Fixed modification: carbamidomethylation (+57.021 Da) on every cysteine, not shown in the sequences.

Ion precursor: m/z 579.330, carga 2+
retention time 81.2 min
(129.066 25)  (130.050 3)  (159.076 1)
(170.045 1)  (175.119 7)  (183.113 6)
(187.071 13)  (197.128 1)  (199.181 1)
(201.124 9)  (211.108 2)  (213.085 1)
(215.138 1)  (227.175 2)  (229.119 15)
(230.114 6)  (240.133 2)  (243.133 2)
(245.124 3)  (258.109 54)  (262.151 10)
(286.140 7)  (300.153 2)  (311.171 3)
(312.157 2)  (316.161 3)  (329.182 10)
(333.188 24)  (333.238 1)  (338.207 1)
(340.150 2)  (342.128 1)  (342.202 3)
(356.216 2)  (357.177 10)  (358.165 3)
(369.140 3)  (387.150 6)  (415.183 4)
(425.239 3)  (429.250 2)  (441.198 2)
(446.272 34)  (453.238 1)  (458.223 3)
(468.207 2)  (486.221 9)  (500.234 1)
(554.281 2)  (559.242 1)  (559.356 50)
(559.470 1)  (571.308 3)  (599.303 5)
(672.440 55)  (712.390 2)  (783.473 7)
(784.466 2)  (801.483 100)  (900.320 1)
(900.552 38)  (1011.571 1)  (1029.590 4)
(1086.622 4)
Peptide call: AGEVEILLASR (99%)
Monoisotopic mass: 1156.6452 Da
Matched intensity: 91%
Peaks accounted for: 129.066 b2+, 159.076 int. AS, 175.119 y1+, 187.071 int. GE, 199.181 int. IL-CO, 201.124 int. EV-CO, 211.108 int. EV-H2O, 215.138 int. EI-CO, 227.175 int. IL, 229.119 int. EV, 230.114 a3+, 243.133 int. EI, 245.124 y2-NH3+, 258.109 b3+, 262.151 y2+, 286.140 int. GEV, 316.161 y3-NH3+, 329.182 a4+, 333.188 y3+, 338.207 int. EIL-H2O, 342.202 int. VEI, 356.216 int. EIL, 357.177 b4+, 415.183 int. GEVE, 429.250 y4-NH3+, 446.272 y4+, 458.223 a5+, 468.207 b5-H2O+, 486.221 b5+, 559.356 y5+, 571.308 a6+, 599.303 b6+, 672.440 y6+, 712.390 b7+, 783.473 y7-H2O+, 801.483 y7+, 900.552 y8+, 1029.590 y9+, 1086.622 y10+

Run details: The study covers Ramazzottius varieornatus and Hypsibius exemplaris. Sample conditions: material: storage cells; treatment: starved 48 h. Proteolytic enzyme: trypsin. Measured on Orbitrap Exploris 480 (HCD).